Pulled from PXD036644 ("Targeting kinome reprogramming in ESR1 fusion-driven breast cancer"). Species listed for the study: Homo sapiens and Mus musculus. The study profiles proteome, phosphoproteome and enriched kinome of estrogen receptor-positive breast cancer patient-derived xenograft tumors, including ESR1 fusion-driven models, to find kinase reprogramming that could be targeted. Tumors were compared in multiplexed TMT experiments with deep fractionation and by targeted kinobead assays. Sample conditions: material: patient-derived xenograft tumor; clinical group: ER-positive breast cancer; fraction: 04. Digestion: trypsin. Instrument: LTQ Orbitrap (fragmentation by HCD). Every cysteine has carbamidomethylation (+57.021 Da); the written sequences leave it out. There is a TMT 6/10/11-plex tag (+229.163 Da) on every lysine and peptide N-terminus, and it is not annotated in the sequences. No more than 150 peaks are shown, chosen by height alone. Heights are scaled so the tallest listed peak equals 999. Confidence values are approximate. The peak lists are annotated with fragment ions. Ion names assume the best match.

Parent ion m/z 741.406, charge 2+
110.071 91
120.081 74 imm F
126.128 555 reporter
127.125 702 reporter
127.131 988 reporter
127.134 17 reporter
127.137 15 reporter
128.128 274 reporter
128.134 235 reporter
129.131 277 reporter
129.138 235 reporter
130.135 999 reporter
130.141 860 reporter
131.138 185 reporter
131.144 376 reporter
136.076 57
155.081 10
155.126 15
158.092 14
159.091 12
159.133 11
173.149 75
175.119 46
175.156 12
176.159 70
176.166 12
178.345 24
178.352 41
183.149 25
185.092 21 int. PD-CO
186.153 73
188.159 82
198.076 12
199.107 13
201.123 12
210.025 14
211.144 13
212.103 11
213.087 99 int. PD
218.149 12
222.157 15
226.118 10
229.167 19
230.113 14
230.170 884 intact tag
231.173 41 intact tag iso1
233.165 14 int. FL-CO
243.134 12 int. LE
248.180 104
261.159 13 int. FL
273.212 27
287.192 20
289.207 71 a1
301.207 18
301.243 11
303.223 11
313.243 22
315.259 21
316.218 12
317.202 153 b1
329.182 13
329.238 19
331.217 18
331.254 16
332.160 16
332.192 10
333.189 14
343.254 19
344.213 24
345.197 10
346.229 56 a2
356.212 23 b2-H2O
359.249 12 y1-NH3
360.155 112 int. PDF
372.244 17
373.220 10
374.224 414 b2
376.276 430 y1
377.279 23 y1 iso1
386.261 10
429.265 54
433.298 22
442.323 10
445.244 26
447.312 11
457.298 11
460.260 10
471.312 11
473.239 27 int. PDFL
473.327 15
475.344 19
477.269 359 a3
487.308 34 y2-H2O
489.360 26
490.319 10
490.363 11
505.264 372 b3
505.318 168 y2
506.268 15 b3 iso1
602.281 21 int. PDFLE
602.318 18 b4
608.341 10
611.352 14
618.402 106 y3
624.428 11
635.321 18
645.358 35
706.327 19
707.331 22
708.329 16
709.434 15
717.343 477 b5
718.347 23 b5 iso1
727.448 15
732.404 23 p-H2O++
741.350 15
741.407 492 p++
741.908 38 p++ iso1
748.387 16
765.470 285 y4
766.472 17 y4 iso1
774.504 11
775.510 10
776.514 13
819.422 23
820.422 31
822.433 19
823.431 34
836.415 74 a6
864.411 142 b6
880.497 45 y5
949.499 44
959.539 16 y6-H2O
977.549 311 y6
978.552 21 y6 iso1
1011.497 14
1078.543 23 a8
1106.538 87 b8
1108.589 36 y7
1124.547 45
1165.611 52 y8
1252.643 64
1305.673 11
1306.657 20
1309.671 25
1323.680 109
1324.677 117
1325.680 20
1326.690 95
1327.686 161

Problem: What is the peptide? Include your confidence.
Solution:
#1 SGMPDFLEK (prob. 99%)

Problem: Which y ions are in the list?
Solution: y1, y2, y3, y4, y5, y6, y7 and y8.

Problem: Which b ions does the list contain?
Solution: b1, b2, b3, b4, b5, b6 and b8.